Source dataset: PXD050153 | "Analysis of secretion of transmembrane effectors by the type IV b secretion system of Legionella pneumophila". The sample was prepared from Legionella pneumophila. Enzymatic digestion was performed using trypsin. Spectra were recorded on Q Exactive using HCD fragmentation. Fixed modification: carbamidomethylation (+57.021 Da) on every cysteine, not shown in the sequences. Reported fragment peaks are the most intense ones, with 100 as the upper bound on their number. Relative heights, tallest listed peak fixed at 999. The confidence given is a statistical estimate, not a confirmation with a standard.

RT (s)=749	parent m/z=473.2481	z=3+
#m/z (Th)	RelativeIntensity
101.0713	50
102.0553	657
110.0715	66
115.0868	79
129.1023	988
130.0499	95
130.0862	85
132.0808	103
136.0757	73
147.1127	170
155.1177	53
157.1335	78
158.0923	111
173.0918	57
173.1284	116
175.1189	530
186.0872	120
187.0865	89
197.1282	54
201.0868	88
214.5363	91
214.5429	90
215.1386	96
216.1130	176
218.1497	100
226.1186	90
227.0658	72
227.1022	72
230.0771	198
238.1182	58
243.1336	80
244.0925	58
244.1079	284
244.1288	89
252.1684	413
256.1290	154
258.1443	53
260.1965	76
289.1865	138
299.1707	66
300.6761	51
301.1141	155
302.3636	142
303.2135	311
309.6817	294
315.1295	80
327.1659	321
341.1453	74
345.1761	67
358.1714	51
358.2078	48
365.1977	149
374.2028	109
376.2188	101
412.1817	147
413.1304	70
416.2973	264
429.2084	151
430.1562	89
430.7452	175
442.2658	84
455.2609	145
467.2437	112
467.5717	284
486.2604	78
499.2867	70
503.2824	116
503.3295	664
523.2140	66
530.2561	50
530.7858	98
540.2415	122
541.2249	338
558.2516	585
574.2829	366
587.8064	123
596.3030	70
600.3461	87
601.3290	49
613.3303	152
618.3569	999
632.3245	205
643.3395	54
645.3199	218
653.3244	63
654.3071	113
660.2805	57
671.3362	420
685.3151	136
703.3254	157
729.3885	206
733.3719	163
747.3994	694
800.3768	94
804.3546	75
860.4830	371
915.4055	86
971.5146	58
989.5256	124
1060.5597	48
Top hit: KDNAELQ[Deamidated]DSLKR
Conf.: 0.99
Chemical formula: C58H100N18O23
Monoisotopic mass: 1416.7209 Da
Explained intensity: 66%
Backbone bonds with an ion: 11 of 11
Precursor neutral mass: 1416.722 Da
Residues the ladder does not order: none
Identified fragments: 175.12 = y1, 303.21 = y2, 416.30 = y3, 503.33 = y4, 252.17 = y4^2, 618.36 = y5, 309.68 = y5^2, 747.40 = y6, 374.20 = y6^2, 860.48 = y7, 430.75 = y7^2, 989.53 = y8, 1060.56 = y9, 530.79 = y9^2, 587.81 = y10^2, 645.32 = y11^2, 244.13 = b2, 358.17 = b3, 429.21 = b4, 558.25 = b5, 671.34 = b6, 800.38 = b7, 915.41 = b8, 158.09 = y1-NH3, 600.35 = y5-H2O, 601.33 = y5-NH3, 300.68 = y5-H2O^2, 729.39 = y6-H2O, 365.20 = y6-H2O^2, 971.51 = y8-H2O, 486.26 = y8-H2O^2, 226.12 = b2-H2O, 227.10 = b2-NH3, 341.15 = b3-NH3, 412.18 = b4-NH3, 540.24 = b5-H2O, 541.22 = b5-NH3, 653.32 = b6-H2O, 654.31 = b6-NH3, 327.17 = b6-H2O^2, 530.26 = a5, 643.34 = a6, 467.24 = parent-H2O^3, 467.57 = parent-NH3^3, 173.09 = int AE-CO, 186.09 = int NA, 201.09 = int AE, 215.14 = int EL-CO, 230.08 = int DN, 243.13 = int EL, 301.11 = int DNA, 315.13 = int NAE, 430.16 = int DNAE, 102.06 = Imm-E